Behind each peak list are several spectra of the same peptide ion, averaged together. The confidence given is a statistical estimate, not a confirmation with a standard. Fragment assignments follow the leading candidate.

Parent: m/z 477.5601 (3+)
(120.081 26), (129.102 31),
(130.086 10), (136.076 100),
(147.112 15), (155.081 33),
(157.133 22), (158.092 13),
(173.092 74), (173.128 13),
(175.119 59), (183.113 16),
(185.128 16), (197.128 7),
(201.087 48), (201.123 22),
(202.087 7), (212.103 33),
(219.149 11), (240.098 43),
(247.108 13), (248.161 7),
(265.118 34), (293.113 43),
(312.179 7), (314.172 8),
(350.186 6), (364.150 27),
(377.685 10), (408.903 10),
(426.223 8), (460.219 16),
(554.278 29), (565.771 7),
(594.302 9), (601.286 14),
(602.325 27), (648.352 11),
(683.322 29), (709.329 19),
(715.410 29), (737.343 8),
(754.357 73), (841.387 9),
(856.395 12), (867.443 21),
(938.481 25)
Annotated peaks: y1 (175.12), y2 (312.18), y3 (426.22), y4 (554.28), y5 (683.32), y6 (754.36), y6(2+) (377.69), y7 (867.44), y8 (938.48), b2 (201.09), b3 (364.15), y1-NH3 (158.09), a2 (173.09), internal AL-CO (157.13), internal AL (185.13), internal EY-CO (265.12), internal EY (293.11), internal EAL (314.17), imm. Y (136.08), b2 isotope (202.09)
Best hit: AEYEALAEQNHR
Est. probability: 99%
Mods: none
Elemental formula: C60H91N19O22
Monoisotopic mass: 1429.6586 Da
Backbone bonds with an ion: 10 of 11

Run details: The specimen is from Homo sapiens. The method of fragmentation was HCD.